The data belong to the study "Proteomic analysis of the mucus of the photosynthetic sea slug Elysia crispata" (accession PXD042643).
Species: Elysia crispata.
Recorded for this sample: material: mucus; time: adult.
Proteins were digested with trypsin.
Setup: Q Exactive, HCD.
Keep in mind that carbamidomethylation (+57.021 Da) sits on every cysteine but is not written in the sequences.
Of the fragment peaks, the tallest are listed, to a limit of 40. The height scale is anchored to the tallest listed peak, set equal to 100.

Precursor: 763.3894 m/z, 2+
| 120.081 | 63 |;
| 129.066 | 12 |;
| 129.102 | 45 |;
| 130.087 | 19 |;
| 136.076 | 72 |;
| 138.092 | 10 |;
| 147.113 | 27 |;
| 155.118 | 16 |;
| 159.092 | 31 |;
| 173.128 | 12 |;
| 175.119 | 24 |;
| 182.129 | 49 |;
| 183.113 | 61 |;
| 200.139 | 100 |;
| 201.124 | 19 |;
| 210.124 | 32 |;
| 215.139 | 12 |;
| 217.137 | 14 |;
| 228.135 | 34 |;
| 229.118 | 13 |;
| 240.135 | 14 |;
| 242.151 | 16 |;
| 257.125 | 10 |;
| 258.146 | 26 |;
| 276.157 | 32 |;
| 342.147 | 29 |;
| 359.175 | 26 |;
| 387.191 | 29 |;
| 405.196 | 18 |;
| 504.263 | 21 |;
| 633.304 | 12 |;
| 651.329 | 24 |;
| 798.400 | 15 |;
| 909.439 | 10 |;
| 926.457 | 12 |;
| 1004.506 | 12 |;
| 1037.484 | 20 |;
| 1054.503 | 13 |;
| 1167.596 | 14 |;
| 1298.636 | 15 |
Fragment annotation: imm F 120.081, y1-H2O 129.102, y1-NH3 130.087, y1 147.113, a2 200.139, int. VE-CO 201.124, b2-H2O 210.124, b2 228.135, int. VE 229.118, int. LQ 242.151, int. QQ 257.125, y2-H2O 258.146, y2 276.157, b3-NH3 342.147, b3 359.175, y3-H2O 387.191, y3 405.196, y4 504.263, y5 651.329, y6 798.400, y7-NH3 909.439, y7 926.457, b8-H2O 1004.506, y8-NH3 1037.484, y8 1054.503, y9 1167.596, y10 1298.636
Putative peptide: QVMLQQFFVEEK (confidence 99%)
Mods: none; Formula: C70H108N16O20S; Error: -0.3 ppm; Share of listed intensity explained: 67%; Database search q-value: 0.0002; Protein match: Uncharacterized protein (RRG08_017887, A0AAE0XQD7); Neutral mass: 1524.764 Da; Stretches of unproven order: Q1-V2